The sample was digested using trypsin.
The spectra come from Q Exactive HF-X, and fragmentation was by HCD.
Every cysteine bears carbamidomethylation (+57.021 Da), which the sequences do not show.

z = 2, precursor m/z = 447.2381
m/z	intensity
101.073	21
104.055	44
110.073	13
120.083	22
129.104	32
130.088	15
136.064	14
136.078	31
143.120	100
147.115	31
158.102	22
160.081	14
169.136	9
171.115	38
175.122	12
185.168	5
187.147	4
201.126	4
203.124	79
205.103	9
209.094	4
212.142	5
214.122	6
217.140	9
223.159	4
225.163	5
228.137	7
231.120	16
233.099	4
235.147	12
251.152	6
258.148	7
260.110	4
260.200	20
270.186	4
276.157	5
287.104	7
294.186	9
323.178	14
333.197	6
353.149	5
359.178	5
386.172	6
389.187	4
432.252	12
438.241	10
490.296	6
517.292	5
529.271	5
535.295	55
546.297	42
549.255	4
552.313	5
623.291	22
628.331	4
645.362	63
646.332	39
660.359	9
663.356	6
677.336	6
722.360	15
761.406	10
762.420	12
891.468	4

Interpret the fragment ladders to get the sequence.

The 2+ precursor at m/z 447.2381 corresponds to a neutral mass of 892.462 Da.

y ions, from the C-terminus, starting at water plus a proton (19.018):
y1 147.115: +128.097 = K
y2 294.186: +147.071 = F
y4 438.241: +144.055 = a mass that would fit G + S
y5 535.295: +97.054 = P
y6 663.356: +128.061 = Q
y7 762.420: +99.064 = V
Final y -> MH+: 131.05 = M

b ions in order from the N-terminus, measured from a proton (1.007):
b2 231.120: +230.113 = a mass that would fit M + V
b3 359.178: +128.058 = Q

Combined: MVQP<gap 144.055>FK. These steps give only the mass of each gap.

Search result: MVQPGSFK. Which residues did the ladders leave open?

GS weighs 144.053, for the gap of 144.055.
Whole peptide: calculated 892.448 Da, measured 892.462.

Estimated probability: 0.99
Marked peaks: y1+ at 147.12; y2+ at 294.19; y4+ at 438.24; y5+ at 535.30; y6+ at 663.36; y7+ at 762.42; b2+ at 231.12; b3+ at 359.18; y1-H2O+ at 129.10; y1-NH3+ at 130.09; y6-NH3+ at 646.33; y6-H2O++ at 323.18; a2+ at 203.12; int PGSF at 389.19; imm. Q at 101.07; imm. M at 104.06; imm. F at 120.08